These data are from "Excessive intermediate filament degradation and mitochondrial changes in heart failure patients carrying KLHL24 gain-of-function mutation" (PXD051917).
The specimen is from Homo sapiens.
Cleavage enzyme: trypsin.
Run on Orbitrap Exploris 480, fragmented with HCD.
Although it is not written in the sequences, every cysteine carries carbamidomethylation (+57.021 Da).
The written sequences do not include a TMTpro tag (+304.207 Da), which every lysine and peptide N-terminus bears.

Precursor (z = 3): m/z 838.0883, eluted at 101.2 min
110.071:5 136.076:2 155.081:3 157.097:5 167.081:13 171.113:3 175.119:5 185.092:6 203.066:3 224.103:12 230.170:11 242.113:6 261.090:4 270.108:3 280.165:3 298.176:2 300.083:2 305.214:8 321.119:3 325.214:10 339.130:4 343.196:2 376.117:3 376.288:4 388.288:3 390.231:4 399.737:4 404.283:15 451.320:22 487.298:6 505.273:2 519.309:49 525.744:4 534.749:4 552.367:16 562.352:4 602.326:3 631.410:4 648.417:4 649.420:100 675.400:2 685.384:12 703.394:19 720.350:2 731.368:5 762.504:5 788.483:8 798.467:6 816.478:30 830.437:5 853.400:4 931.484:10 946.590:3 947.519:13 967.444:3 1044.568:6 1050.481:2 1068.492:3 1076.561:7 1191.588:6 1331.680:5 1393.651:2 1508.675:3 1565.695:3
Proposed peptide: W[Dioxidation]NTDNTLGTEITVEDQLAR
Conf.: uncertain, 40%
Runners-up: another sequence or form (uncertain, 60%)
Explained peaks:
175.119 y1
487.298 y4
602.326 y5
731.368 y6
830.437 y7
931.484 y8
1044.568 y9
1331.680 y12
853.400 b4
967.444 b5
1068.492 b6
1050.481 b6-H2O
305.214 tag ion